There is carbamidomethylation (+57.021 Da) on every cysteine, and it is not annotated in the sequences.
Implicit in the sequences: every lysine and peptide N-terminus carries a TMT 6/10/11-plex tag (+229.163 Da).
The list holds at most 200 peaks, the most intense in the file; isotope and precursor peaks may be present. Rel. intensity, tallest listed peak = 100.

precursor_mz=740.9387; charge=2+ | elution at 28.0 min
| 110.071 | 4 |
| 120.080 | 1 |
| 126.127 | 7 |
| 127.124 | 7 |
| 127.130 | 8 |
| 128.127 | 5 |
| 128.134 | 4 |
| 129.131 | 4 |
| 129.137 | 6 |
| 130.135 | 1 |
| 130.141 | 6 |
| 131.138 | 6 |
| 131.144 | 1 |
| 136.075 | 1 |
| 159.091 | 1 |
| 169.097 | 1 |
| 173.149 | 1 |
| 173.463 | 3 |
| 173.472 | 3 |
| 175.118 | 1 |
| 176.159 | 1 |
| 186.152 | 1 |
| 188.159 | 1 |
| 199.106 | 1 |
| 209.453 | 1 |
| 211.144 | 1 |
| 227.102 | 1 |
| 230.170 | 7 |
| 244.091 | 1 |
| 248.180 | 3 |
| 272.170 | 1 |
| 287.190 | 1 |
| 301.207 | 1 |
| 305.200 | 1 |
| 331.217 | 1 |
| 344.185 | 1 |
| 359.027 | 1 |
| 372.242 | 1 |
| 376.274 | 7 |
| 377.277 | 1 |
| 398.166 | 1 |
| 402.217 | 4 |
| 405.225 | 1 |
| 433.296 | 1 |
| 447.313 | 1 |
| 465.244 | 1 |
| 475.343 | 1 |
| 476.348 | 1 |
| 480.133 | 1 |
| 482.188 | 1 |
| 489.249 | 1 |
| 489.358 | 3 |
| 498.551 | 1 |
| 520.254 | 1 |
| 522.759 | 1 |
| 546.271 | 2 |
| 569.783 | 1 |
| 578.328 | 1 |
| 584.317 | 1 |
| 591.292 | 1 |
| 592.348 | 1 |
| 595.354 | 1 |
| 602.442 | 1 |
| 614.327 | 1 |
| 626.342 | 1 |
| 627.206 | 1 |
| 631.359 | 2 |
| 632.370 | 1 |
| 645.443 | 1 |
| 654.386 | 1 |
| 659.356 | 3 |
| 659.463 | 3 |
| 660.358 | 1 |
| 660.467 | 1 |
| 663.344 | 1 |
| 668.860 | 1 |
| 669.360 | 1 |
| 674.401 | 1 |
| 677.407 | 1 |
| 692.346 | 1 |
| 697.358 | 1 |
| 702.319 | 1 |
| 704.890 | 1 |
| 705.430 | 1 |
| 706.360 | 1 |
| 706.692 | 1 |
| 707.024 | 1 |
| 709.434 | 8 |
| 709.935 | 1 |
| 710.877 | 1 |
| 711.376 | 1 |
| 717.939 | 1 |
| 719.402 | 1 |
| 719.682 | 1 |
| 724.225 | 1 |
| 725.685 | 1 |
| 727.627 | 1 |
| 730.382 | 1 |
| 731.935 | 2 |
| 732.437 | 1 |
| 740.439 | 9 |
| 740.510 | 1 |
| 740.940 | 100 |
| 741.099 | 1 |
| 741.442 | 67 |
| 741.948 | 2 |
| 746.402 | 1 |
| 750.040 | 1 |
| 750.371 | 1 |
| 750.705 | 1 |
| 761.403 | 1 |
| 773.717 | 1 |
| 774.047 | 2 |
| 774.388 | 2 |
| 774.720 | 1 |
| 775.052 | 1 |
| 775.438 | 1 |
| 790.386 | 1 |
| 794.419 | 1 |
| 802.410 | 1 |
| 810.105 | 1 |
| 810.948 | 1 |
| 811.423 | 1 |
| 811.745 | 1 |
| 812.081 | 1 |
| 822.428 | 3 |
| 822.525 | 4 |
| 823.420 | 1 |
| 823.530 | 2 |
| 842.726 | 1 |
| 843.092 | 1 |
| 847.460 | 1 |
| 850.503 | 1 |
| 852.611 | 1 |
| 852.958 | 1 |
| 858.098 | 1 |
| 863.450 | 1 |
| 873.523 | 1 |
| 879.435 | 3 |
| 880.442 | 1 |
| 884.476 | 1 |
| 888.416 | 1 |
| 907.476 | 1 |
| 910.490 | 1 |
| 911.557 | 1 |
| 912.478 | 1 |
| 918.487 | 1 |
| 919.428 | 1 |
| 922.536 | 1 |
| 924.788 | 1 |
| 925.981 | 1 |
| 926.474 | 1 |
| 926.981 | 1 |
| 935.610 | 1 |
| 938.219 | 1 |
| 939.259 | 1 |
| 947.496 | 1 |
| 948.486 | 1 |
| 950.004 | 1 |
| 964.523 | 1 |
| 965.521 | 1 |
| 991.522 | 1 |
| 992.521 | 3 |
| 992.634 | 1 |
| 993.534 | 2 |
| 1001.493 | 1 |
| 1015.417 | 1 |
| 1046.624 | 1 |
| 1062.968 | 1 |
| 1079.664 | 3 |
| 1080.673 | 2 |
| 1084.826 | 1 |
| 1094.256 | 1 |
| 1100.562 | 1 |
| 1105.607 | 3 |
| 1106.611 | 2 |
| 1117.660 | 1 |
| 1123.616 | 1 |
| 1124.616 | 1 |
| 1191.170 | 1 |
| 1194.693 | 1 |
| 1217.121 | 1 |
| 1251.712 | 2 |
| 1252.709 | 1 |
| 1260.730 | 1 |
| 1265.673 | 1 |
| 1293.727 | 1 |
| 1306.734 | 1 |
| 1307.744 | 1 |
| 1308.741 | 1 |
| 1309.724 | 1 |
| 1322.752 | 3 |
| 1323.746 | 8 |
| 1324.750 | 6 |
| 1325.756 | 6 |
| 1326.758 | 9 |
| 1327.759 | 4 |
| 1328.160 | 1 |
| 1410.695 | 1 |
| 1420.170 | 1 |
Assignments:
- reporter, 126.127
- reporter, 127.124
- reporter, 127.130
- reporter, 128.127
- reporter, 128.134
- reporter, 129.131
- reporter, 129.137
- reporter, 130.135
- reporter, 130.141
- reporter, 131.138
- reporter, 131.144
- imm. Y, 136.075
- whole tag, 230.170
- b1, 287.190
- y1, 376.274
- y1 iso1, 377.277
- b2, 402.217
- b3, 489.249
- y2, 489.358
- b4, 546.271
- y3, 602.442
- a5, 631.359
- b5, 659.356
- y4, 659.463
- b5 iso1, 660.358
- y4 iso1, 660.467
- parent-H2O++, 731.935
- parent-H2O++ iso1, 732.437
- parent++, 740.940
- parent++ iso1, 741.442
- parent++ iso2, 741.948
- y5, 822.525
- y5 iso1, 823.530
- b7, 879.435
- b7 iso1, 880.442
- y6, 935.610
- a8, 964.523
- a8 iso1, 965.521
- b8, 992.521
- y7, 992.634
- y8, 1079.664
- y8 iso1, 1080.673
- b9, 1105.607
- b9 iso1, 1106.611
- y9, 1194.693
Ranking:
1) GDSGIYGLLK 99%
Chemical formula: C62[13C]8H115N13[15N]2O19; Precursor error: -5.0 ppm; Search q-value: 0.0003; Source protein: Enoyl-CoA hydratase-like protein (CTHT_0007130, G0RYL6); Residues: 218-227; Precursor neutral mass: 1479.863 Da; Residues the ladder does not order: none

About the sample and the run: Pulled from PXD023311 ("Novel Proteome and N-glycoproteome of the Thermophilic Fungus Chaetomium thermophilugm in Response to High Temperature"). Source species: Thermochaetoides thermophila. The proteins were cleaved with trypsin. Precursors were fragmented using HCD; instrument: Q Exactive Plus.